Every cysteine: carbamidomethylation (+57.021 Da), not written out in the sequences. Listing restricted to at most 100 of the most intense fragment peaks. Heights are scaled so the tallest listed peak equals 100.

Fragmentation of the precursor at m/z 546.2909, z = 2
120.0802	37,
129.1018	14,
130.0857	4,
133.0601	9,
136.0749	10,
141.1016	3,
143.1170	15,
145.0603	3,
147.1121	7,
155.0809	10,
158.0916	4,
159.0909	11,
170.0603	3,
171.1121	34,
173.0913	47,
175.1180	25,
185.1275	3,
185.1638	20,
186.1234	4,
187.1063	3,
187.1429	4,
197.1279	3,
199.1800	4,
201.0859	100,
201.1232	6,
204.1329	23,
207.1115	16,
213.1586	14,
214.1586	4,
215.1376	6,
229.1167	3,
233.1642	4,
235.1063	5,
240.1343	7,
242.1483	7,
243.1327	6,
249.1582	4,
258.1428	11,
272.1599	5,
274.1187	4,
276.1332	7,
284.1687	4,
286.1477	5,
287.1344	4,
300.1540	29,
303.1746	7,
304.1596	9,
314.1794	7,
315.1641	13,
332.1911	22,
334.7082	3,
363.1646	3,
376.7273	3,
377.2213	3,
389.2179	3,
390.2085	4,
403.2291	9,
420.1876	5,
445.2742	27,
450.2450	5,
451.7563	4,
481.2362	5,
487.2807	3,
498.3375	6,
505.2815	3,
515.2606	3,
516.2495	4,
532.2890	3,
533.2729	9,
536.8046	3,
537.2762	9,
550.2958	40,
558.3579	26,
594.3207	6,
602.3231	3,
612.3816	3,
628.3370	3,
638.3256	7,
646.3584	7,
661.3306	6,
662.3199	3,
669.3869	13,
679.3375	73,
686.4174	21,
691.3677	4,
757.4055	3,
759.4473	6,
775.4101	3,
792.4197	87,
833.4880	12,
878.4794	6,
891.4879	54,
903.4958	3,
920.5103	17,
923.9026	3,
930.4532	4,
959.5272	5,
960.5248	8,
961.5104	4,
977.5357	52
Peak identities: 120.0802 -> imm(F); 158.0916 -> y1-NH3; 173.0913 -> a2; 175.1180 -> y1; 185.1638 -> internal VL-CO; 201.0859 -> b2; 201.1232 -> internal EV-CO; 213.1586 -> internal VL; 215.1376 -> internal LE-CO; 229.1167 -> internal EV; 243.1327 -> internal LE; 272.1599 -> a3; 286.1477 -> y2-H2O; 287.1344 -> y2-NH3; 300.1540 -> b3; 304.1596 -> y2; 403.2291 -> y3; 532.2890 -> y4-H2O; 533.2729 -> y4-NH3; 537.2762 -> parent-H2O++; 550.2958 -> y4; 661.3306 -> y5-H2O; 679.3375 -> y5; 792.4197 -> y6; 891.4879 -> y7
Sequence: AEVLEFVER - 99%
Elemental formula: C49H78N12O16
Calculated mass: 1090.5659 Da
Matched intensity: 51%
Bond coverage: 7 of 8
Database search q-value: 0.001
Taxon: Caenorhabditis elegans
Observed mass: 1090.567 Da
Residues the ladder does not order: A1-E2

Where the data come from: The sample was prepared from Caenorhabditis elegans. Conditions of this sample: material: embryos; treatment: heat stress (26 °C); extract: GFP-Trap immunoprecipitation. The protein sample was treated with trypsin for digestion. Peptides were fragmented with HCD and the spectra were recorded on Orbitrap Exploris 480.